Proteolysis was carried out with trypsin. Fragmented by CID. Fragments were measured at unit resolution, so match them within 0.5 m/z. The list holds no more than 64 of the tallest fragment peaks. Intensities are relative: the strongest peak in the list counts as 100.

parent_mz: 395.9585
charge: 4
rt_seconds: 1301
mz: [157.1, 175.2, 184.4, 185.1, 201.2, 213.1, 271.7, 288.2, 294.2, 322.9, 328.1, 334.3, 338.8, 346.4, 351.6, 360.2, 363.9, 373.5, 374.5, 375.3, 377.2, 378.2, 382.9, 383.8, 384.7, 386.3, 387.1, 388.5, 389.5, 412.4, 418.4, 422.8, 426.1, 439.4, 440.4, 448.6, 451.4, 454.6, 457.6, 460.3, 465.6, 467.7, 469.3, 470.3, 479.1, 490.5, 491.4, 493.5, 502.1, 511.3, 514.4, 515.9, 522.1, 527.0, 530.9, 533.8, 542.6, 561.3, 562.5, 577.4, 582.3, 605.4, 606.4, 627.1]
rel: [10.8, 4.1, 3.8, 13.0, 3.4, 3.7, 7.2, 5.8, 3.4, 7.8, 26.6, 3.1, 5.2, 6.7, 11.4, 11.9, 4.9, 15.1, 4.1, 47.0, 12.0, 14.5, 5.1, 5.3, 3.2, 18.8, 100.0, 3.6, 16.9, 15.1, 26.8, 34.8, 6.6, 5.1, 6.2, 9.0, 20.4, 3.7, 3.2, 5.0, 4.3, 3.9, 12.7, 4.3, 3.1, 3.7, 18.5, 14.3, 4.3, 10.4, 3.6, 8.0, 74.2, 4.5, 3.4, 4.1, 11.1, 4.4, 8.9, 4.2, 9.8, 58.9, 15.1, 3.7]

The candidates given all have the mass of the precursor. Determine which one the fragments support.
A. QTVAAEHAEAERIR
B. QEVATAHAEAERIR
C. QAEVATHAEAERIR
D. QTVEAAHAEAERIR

D, which is QTVEAAHAEAERIR.

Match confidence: confident
Labelled peaks: 175.2 y1+ +R | 288.2 y2+ +I | 387.1 y6++ | 422.8 y7++ +A | 491.4 y8++ +H | 328.1 y8+++ | 562.5 y10++ +AA | 375.3 y10+++ | 418.4 y11+++ +E | 451.4 y12+++ +V | 469.3 b9++ | 157.1 y1-H2O+ | 511.3 b5-H2O+ | 582.3 b6-H2O+ | 360.2 b7-H2O++